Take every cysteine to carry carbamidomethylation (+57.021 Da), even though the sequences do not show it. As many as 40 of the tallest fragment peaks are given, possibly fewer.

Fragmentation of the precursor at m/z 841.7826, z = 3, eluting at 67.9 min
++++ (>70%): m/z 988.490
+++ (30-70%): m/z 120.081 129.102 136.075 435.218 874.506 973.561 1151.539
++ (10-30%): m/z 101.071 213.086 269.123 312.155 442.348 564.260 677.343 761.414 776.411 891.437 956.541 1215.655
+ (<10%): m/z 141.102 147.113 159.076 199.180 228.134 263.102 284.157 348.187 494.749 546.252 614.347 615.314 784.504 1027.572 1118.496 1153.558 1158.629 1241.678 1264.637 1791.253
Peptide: KIGTVDFLVQGTIYPDVIESGGSK
Reliability: 99%
Modifications: none | Molecular formula: C114H183N27O37 | Theoretical neutral mass: 2522.3268 Da | Share of listed intensity explained: 83% | Bond coverage: 13 of 23
Annotation: 101.07 immonium Q; 120.08 immonium F; 129.10 y1-H2O; 136.08 immonium Y; 141.10 b3-H2O^2; 147.11 y1; 159.08 internal GT; 213.09 internal PD; 228.13 internal VQ; 263.10 internal DF; 312.16 internal PDV; 348.19 y4; 435.22 y5; 494.75 y10^2; 546.25 y6-H2O; 564.26 y6; 614.35 b6; 677.34 y7; 761.41 b7; 776.41 y8; 874.51 b8; 891.44 y9; 956.54 b9-NH3; 973.56 b9; 988.49 y10; 1241.68 b12-H2O; 1264.64 y12

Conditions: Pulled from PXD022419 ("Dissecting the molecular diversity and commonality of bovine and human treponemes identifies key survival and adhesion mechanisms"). Recorded for this sample: material: cell pellet. Protease: trypsin. Instrument = Q Exactive.